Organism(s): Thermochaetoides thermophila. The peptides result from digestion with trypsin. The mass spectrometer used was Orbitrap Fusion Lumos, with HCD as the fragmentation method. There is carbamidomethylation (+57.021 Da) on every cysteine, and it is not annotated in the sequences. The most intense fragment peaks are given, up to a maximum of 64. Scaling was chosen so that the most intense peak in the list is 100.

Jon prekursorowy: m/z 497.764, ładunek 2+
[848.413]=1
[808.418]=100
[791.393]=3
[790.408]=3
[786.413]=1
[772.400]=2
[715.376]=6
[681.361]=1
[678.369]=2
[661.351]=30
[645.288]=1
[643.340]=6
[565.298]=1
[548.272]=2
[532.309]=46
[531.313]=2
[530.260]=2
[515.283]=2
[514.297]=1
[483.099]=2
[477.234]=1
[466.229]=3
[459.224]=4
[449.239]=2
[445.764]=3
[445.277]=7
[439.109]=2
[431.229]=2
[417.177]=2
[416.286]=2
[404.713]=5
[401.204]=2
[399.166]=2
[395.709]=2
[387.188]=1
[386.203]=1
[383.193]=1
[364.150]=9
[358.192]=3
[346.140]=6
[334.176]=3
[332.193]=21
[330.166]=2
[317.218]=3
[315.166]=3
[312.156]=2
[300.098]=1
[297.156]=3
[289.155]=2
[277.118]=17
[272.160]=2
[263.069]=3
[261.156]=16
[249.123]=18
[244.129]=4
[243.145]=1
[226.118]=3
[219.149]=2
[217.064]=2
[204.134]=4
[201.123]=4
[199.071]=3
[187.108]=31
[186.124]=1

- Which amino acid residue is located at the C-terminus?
  K = lysine.

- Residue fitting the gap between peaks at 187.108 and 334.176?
  Peak-to-peak difference 147.068; matches phenylalanine (F), residue mass 147.068.

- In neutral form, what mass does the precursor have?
  993.513 Da, from (m/z − 1.00728) × 2.

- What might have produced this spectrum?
  SVFESIANK (0.99)

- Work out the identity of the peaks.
  y2 +NK = 261.156 | y3 +A = 332.193 | y4 +I = 445.277 | y5 +S = 532.309 | y6 +E = 661.351 | y7 +F = 808.418 | y7(2+) = 404.713 | b2 +SV = 187.108 | b3 +F = 334.176 | b8 = 848.413 | y2-18 = 243.145 | y2-17 = 244.129 | y3-17 = 315.166 | y5-18 = 514.297 | y5-17 = 515.283 | y6-18 = 643.340 | y7-18 = 790.408 | y7-17 = 791.393 | y7-18(2+) = 395.709 | internal-SI = 201.123 | internal-FE-28 = 249.123 | internal-SIA = 272.160 | internal-FE = 277.118 | internal-ESI-18 = 312.156 | internal-ESI = 330.166 | internal-FES-18 = 346.140 | internal-FES = 364.150 | internal-SIAN = 386.203 | internal-ESIA = 401.204 | internal-FESI = 477.234

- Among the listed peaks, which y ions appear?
  y2, y3, y4, y5, y6 and y7.

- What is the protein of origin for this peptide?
  Nucleoporin NUP152 (NUP152, G0SDP9, Chaetomium thermophilum), residues 425 to 433.

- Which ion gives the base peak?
  m/z 808.418 is assigned as y7, that is, the last 7 residues (FESIANK), charge 1+.

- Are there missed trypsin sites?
  No.